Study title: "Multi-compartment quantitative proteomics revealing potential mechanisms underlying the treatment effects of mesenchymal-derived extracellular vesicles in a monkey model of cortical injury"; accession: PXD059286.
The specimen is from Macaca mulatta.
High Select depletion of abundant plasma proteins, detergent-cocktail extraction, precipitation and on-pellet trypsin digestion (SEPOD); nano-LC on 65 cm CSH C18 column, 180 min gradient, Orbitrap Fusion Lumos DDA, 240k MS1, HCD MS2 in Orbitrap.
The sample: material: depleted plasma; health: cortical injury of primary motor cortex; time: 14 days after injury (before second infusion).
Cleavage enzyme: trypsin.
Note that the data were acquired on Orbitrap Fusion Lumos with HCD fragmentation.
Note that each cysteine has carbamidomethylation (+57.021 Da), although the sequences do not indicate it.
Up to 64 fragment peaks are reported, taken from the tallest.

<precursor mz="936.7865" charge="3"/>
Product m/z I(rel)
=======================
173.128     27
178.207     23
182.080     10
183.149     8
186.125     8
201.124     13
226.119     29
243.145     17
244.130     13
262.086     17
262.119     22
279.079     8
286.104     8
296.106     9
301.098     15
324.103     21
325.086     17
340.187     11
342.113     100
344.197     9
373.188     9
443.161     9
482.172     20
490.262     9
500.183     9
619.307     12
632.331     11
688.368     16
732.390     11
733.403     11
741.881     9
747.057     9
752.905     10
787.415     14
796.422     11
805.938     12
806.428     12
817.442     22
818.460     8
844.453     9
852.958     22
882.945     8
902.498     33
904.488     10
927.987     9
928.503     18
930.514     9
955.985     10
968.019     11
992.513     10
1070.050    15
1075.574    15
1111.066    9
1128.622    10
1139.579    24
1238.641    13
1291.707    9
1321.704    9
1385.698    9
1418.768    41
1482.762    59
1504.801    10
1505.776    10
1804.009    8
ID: TVDKSTGKPTLYNVSLVMSDTAGTCY [99%]
Modifications: only the fixed ones
Elemental formula: C120H194N30O43S2
Calculated monoisotopic mass: 2807.3357 Da
Precursor error: +0.7 ppm
Explained intensity: 40%
Cleavages seen: 13 of 25
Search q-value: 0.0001
Assignments:
173.128 a2
182.080 y1
201.124 b2
324.103 y2-H2O
342.113 y2
443.161 y3
482.172 y4-H2O
500.183 y4
632.331 b6
688.368 internal PTLYNV
752.905 b14++
787.415 b15-H2O++
796.422 b15++
817.442 b8
844.453 b16-NH3++
852.958 b16++
902.498 b17++
968.019 b18++
1111.066 b21-NH3++
1128.622 b11
1504.801 b14
Probably mixed in: FNKPFVFLM[Oxidation]IEQNTK (2+), giving b2 262.119, y4 490.262, y5 619.307, y6 732.390, b6 733.403, y8 992.513, y9 1139.579, y10 1238.641, y12 1482.762